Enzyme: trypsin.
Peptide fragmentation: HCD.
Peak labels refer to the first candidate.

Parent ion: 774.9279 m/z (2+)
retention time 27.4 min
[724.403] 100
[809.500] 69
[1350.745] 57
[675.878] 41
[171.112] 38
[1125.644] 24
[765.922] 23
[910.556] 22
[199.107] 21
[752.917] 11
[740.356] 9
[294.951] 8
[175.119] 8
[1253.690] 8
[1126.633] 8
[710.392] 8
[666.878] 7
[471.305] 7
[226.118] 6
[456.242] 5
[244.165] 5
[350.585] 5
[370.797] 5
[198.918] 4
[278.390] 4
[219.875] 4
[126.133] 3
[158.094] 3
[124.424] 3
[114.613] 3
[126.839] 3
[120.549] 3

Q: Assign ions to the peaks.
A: 158.09 = y1-NH3; 171.11 = a2; 175.12 = y1; 199.11 = b2; 226.12 = int(PQ); 471.31 = y4; 666.88 = y13-H2O 2+; 675.88 = y13 2+; 724.40 = y14 2+; 740.36 = b7; 765.92 = prec-H2O 2+; 809.50 = y8; 910.56 = y9; 1125.64 = y11; 1253.69 = y12; 1350.75 = y13

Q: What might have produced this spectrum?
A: TPPQSQTPGALPAKR
Estimated confidence: 0.99

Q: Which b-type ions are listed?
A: b2 and b7.

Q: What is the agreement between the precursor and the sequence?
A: The calculated m/z equals 774.9283; accordingly, the error equals -0.5 ppm.

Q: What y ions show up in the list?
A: y1, y4, y8, y9, y11, y12, y13 and y14.